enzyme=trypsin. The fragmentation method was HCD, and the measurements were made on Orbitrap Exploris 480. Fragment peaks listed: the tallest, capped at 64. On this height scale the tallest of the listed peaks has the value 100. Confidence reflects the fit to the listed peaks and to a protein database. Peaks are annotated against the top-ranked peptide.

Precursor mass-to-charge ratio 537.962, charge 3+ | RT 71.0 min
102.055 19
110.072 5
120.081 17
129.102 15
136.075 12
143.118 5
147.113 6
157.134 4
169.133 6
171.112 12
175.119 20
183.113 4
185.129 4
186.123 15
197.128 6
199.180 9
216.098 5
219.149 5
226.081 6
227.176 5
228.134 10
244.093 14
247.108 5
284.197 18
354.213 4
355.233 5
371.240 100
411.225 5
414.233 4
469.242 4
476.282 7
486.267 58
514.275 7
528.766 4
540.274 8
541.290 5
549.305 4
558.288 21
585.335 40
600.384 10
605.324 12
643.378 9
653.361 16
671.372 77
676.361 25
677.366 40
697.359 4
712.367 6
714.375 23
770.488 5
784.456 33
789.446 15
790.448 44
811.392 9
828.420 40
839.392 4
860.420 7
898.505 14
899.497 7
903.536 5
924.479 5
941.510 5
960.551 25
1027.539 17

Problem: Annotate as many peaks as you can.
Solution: y1 175.12; y3 371.24; y4 486.27; y5 585.34; y6 714.38; y7 828.42; y8 941.51; b2 186.12; b4 414.23; b6 558.29; b7 671.37; b8 784.46; b9 898.51; b10 1027.54; b10 2+ 514.28; y3-NH3 354.21; y4-NH3 469.24; y7-NH3 811.39; y8-NH3 924.48; b6-H2O 540.27; b7-H2O 653.36; a7 643.38; PV-CO internal 169.13; PV internal 197.13; IL-CO internal 199.18; NE-CO internal 216.10; NE-H2O internal 226.08; IL internal 227.18; LN internal 228.13; NE internal 244.09; VDPV internal 411.23; E immonium 102.06

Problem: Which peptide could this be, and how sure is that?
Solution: KGEVGSILNEVDPVR [very strong]
Likely co-fragmented peptide: IGILAESLTR/2 at m/z 536.82, with b2 171.11; b3 284.20; y4 476.28; y5 605.32; y6 676.36; y7 789.45